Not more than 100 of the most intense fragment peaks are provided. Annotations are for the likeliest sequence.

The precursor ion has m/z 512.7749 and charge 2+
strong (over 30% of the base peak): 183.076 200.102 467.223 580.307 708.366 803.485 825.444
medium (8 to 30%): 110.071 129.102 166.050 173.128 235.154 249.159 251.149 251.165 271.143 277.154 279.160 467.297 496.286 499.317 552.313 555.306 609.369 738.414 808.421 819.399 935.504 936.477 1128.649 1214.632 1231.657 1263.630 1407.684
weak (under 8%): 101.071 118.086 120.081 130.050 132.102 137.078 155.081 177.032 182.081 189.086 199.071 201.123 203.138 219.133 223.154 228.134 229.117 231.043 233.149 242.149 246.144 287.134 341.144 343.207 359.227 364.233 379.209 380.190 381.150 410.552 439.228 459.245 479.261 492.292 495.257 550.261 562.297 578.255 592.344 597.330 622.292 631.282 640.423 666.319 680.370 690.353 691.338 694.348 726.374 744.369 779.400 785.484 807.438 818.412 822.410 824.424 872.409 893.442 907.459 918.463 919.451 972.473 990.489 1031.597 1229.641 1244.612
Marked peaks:
| m/z | ion |
|---|---|
| 118.086 | y1 +V |
| 246.144 | y2 +Q |
| 359.227 | y3 +L |
| 496.286 | y4 +H |
| 609.369 | y5 +I |
| 738.414 | y6 +E |
| 825.444 | y7 +S |
| 200.102 | b2 +AQ |
| 287.134 | b3 +S |
| 666.319 | b6 +EIH |
| 779.400 | b7 +L |
| 907.459 | b8 +Q |
| 228.134 | y2-H2O |
| 229.117 | y2-NH3 |
| 479.261 | y4-NH3 |
| 592.344 | y5-NH3 |
| 807.438 | y7-H2O |
| 808.421 | y7-NH3 |
| 936.477 | y8-NH3 |
| 183.076 | b2-NH3 |
| 364.233 | internal IHL |
| 379.209 | internal HLQ |
| 380.190 | internal EIH |
| 467.223 | internal SEIH |
| 492.292 | internal IHLQ |
| 101.071 | immonium Q |
| 110.071 | immonium H |
Proposed sequence: AQSEIHLQV [99%]
Elemental formula: C44H73N13O15
Calculated monoisotopic mass: 1023.5349 Da
Precursor mass error: +0.3 ppm
Bond coverage: 7 of 8
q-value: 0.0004
Residues the ladder does not order: A1-Q2

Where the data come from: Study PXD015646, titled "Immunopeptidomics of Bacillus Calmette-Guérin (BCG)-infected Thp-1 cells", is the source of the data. Experimental condition: organism: Homo sapiens infected with Mycobacterium bovis BCG; strain: THP-1; material: macrophage-like cells (PMA-differentiated); treatment: infection with BCG-GFP; extract: HLA class I-bound peptides (W6/32 immunoprecipitation); fraction: pooled odd HPLC fractions. Enzyme field: none; sample not digested. Acquisition instrument: Orbitrap Fusion Lumos.